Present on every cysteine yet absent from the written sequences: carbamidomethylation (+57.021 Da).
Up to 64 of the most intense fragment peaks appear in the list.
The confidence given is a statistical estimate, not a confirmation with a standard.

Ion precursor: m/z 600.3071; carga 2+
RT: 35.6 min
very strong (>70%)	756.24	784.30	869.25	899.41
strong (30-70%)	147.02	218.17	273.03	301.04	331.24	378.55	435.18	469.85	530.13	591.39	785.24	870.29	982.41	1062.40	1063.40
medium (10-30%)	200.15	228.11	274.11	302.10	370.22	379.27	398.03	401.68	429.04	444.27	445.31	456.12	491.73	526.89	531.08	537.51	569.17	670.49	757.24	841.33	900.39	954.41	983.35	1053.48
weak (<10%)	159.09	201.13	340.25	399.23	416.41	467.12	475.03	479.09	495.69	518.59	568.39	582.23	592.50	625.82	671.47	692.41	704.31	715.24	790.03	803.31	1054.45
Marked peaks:
147.02: y1 +K
218.17: y2 +A
331.24: y3 +I
444.27: y4 +I
670.49: y6 +PE
784.30: y7 +N
899.41: y8 +D
1062.40: y9 +Y
301.04: b2 +HY
530.13: b4 +DN
756.24: b6 +PE
378.55: b6^2+
869.25: b7 +I
435.18: b7^2+
982.41: b8 +I
491.73: b8^2+
1053.48: b9 +A
200.15: y2-H2O
398.03: b3-H2O
273.03: a2
841.33: a7
954.41: a8
591.39: p-H2O^2+
531.08: b4 isotope
671.47: y6 isotope
757.24: b6 isotope
785.24: y7 isotope
870.29: b7 isotope
900.39: y8 isotope
983.35: b8 isotope
1054.45: b9 isotope
1063.40: y9 isotope
Hits:
1. HYDNPEIIAK [high, 99%]
Chemical formula: C54H82N14O17; Theoretical neutral mass: 1198.5982 Da; Mass error: +1.2 ppm; Matched intensity: 78%; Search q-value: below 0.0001; Protein: Pyridoxal 5'-phosphate synthase subunit PdxS (pdxS, D6GQ83); Position in protein: 246-255; Protein's organism: Filifactor alocis; Stretches of unproven order: P5-E6

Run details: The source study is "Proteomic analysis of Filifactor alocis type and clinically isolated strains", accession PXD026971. Organism of origin: Filifactor alocis. Plate-grown cells (FAA, anaerobic, 3 days) suspended in PBS, digested with PreOmics iST kit; nano-LC C18 (EASY-Spray) 110 min gradient, Orbitrap Fusion DDA, HCD ion trap MS/MS; pooled reference sample for Progenesis label-free quantification. The peptides result from digestion with trypsin. Mass spectrometer: Orbitrap Fusion. Fragmentation method: HCD. Expect fragment mass errors of up to 0.5 m/z.